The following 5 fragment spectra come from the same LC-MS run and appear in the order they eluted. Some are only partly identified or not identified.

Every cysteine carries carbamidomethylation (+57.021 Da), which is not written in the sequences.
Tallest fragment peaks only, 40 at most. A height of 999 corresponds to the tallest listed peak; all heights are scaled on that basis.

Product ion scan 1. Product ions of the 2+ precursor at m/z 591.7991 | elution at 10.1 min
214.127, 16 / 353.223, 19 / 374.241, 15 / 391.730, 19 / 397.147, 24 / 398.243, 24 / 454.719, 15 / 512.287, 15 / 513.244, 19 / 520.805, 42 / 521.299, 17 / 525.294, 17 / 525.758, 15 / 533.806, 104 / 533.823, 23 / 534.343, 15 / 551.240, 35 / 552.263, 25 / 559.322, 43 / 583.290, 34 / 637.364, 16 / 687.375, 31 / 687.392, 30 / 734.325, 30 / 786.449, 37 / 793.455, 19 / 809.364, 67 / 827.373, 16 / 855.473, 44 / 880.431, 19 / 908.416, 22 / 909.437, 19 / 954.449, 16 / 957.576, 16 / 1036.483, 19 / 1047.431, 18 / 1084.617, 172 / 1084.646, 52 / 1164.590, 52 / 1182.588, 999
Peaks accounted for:
  374.24 y3 +VQK
  559.32 y5 +GQ
  687.38 y6 +Q
  786.45 y7 +V
  397.15 b3 +KTS[+79.9663]
  809.36 b7
  908.42 b8 +V
  454.72 b8 2+
  1036.48 b9 +Q
  855.47 y8-H3PO4
  398.24 b4-H3PO4
  880.43 a8
  583.29 precursor-NH3 2+
  1182.59 precursor
Putative peptide: KTS[+79.9663]VQGQVQK
How sure: 90%
Next best: KT[+79.9663]SVQGQVQK (confidence 5%)
The peaks do not settle the modification site.

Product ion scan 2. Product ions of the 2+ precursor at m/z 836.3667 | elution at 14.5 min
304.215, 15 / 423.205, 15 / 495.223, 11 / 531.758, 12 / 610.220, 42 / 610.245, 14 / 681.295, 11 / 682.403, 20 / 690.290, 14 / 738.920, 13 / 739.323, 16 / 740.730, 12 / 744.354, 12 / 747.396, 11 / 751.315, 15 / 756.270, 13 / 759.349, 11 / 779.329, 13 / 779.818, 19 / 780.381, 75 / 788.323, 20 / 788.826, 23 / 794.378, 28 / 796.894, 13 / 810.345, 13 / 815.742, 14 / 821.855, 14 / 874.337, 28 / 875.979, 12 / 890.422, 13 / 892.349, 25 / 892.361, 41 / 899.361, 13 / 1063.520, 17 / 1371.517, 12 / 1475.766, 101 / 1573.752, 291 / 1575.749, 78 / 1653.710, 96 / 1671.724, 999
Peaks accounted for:
  780.38 y6
  531.76 y9 2+ +PGQ
  751.32 y13 2+
  779.82 y14 2+ +G
  610.22 b6
  892.36 b9 +PGQ
  682.40 y6-H3PO4
  890.42 y7-H2O
  794.38 b9-H3PO4
  874.34 b9-H2O
  1671.72 precursor
Putative peptide: LGASNS[+79.9663]PGQPNS[+79.9663]VKR
How sure: 55%
Next best: LGAS[+79.9663]NSPGQPNS[+79.9663]VKR (confidence 35%)
The peaks do not settle the modification site.

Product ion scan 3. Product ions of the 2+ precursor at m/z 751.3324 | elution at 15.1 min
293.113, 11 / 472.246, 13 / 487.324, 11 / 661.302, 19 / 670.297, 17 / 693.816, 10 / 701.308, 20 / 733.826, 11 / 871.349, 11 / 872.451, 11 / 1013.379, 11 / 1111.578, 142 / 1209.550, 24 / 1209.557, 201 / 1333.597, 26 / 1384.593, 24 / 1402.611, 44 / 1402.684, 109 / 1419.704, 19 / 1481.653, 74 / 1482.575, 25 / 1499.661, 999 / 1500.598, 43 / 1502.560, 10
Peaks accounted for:
  871.35 y7
  1209.55 y11
  293.11 b2 +YE
  872.45 y8-H3PO4
  472.25 y9-H3PO4 2+
  1111.58 y11-H3PO4
Putative peptide: YEPAAVS[+79.9663]EQGDKK
How sure: 90%

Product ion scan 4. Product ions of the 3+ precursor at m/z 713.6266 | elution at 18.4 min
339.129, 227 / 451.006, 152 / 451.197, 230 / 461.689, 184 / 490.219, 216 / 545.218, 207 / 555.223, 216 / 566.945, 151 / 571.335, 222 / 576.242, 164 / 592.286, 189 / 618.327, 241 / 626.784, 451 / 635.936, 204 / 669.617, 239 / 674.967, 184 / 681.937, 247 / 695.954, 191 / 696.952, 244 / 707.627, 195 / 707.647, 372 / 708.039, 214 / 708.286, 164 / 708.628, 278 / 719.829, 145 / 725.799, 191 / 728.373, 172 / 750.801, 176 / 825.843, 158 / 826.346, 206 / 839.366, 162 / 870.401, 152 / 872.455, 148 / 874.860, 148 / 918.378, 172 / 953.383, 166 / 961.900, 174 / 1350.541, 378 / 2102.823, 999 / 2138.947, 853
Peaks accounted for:
  870.40 y7
  1350.54 y11
  825.84 y14 2+ +NSV
  918.38 y16 2+ +AN
  961.90 y17 2+ +S
  626.78 y11-H3PO4 2+
  719.83 y13-H3PO4 2+
  953.38 y17-NH3 2+
  707.63 precursor-H2O 3+
  826.35 y14 2+ iso1
Putative peptide: ESSANNSVS[+79.9663]PSESLRAS[+79.9663]EK
How sure: 35%
Next best: ESSANNSVS[+79.9663]PSES[+79.9663]LRASEK (confidence 20%); ESSANNSVSPS[+79.9663]ESLRAS[+79.9663]EK (confidence 15%); ESSANNSVSPS[+79.9663]ES[+79.9663]LRASEK (confidence 10%); other (confidence 20%)
The peaks do not settle the modification site.

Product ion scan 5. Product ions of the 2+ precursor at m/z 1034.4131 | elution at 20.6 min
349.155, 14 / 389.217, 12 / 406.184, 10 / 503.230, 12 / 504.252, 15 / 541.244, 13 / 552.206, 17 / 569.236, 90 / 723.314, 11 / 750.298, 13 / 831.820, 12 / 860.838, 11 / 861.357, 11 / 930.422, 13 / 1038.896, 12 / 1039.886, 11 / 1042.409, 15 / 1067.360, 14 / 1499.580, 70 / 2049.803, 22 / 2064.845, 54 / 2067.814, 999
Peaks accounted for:
  389.22 y5
  930.42 y11
  1499.58 y16
  750.30 y16 2+
  831.82 y17 2+ +Y
  349.16 b3 +GYQ
  569.24 b5 +GY
  723.31 b7 +PG
  552.21 b5-NH3
  541.24 a5
  2067.81 precursor
Putative peptide: GYQGYPGGDY[+79.9663]SGGPQDGGAGK
How sure: 85%
Next best: other (confidence 15%)

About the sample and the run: Sample species: Homo sapiens. Lysate digested with EasyPep Mini kit; phosphopeptides enriched with High-Select TiO2 kit; LC-MS/MS. Experimental condition: strain: HEK293T; material: cell lysate; extract: TiO2 phosphopeptide enrichment. Protease for the digest: trypsin.